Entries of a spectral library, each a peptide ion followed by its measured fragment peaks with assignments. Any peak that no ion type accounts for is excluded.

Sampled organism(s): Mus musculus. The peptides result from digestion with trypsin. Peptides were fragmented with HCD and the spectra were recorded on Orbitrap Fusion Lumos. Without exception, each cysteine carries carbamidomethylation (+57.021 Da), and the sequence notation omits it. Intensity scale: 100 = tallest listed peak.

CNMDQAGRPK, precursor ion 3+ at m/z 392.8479
129.103 44 y1-H2O
130.086 21 y1-NH3
133.044 34 a1
147.114 44 y1
226.154 12 y2-H2O
244.166 15 y2
258.054 19 b2-NH3
275.082 40 b2
285.167 12 internal AGR
320.184 51 y6-NH3²⁺
406.121 16 b3
440.266 11 y4-NH3
457.290 100 y4
504.125 11 b4-NH3
521.151 17 b4
528.327 64 y5
639.364 34 y6-NH3
771.415 25 y7
Certainty: 99%

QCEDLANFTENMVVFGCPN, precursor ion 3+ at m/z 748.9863
120.081 14 imm F
133.044 6 imm C(cam)
213.088 9 y2-NH3
230.115 100 y2
272.072 4 b2-NH3
365.130 8 internal FGC
390.145 7 y3
464.197 7 internal VFGC
516.141 8 b4-NH3
594.238 7 y5
629.222 4 b5-NH3
646.253 6 b5
693.307 7 y6
700.256 4 b6-NH3
717.289 10 b6
792.372 4 y7
831.329 13 b7
961.367 7 b8-NH3
978.388 9 b8
1079.446 4 b9
1322.535 6 b11
1436.546 4 b12-NH3
1453.572 4 b12
Certainty: 99%

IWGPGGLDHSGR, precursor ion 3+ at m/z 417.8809
110.071 10 imm H
159.091 28 imm W
175.118 28 y1
272.175 33 a2
399.695 19 y8²⁺
448.225 63 y9²⁺
456.232 25 y4
476.735 100 y10²⁺
561.263 35 y11-NH3²⁺
569.778 15 y11²⁺
571.260 25 y5
741.359 26 y7
798.393 56 y8
Certainty: 99%

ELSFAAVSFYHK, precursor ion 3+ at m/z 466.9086
110.071 12 imm H
115.087 8 internal AA-CO
120.081 38 imm F
129.102 19 y1-H2O
130.086 13 y1-NH3
136.076 8 imm Y
143.081 10 internal AA
143.117 10 internal AV-CO
147.113 23 y1
171.112 6 internal AV
191.118 11 internal FA-CO
201.124 8 internal LS
207.114 100 internal SF-CO
215.140 43 a2
219.113 12 internal FA
225.124 12 b2-H2O
235.109 43 internal SF
242.152 7 internal AAV
266.160 8 y2-H2O
284.174 26 y2
290.152 9 internal FAA
301.130 10 internal YH
306.146 27 internal SFA
312.157 8 b3-H2O
332.160 6 y5-H2O²⁺
341.171 8 y5²⁺
377.181 19 internal SFAA
390.706 13 y6²⁺
426.228 14 y7²⁺
447.234 18 y3
459.223 8 b4-H2O
461.744 26 y8²⁺
535.288 8 y9²⁺
578.797 13 y10²⁺
594.308 20 y4
663.330 7 y5-H2O
681.339 97 y5
780.406 50 y6
833.431 12 y7-H2O
851.441 47 y7
922.482 48 y8
Certainty: 99%